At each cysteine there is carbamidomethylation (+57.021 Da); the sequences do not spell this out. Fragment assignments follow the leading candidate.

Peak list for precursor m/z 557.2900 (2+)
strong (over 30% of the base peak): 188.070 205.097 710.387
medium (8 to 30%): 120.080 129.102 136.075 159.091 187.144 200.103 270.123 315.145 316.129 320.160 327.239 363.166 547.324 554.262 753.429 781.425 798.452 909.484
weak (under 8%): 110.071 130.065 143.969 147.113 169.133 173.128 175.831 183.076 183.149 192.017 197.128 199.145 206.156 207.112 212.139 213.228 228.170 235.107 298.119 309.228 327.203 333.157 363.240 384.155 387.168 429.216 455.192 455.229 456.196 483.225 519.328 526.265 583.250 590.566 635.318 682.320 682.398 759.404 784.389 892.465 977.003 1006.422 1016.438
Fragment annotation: 205.10 = y1 +W; 333.16 = y2 +Q; 228.17 = b2 +KV; 327.24 = b3 +V; 547.32 = b5 +GY; 710.39 = b6 +Y; 781.43 = b7 +A; 909.48 = b8 +Q; 315.15 = y2-18; 316.13 = y2-17; 387.17 = y3-17; 309.23 = b3-18; 892.47 = b8-17; 519.33 = a5; 753.43 = a7; 320.16 = int(VGY); 363.17 = int(YAQ); 384.16 = int(GYY); 455.19 = int(GYYA); 483.23 = int(VGYY); 136.08 = imm(Y); 159.09 = imm(W)
Top candidate: KVVGYYAQW (confidence 0.99)
Monoisotopic mass: 1112.5655 Da
Mass error: -0.0 ppm
Share of listed intensity explained: 49%
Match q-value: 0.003
Protein: Chitinase ChiA (chiA, A5FB63)
Organism: Flavobacterium johnsoniae
Measured neutral mass: 1112.565 Da
Cleavage: one end was not made by the enzyme
Order taken from the database: K1-V2, G4-Y5

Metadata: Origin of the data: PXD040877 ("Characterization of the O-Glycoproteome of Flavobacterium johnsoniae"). organism=Flavobacterium johnsoniae UW101. Conditions of this sample: strain: UW101; extract: SDS-PAGE gel bands, trypsin digest. Protease for the digest: trypsin. MS/MS acquired on Orbitrap Fusion Lumos.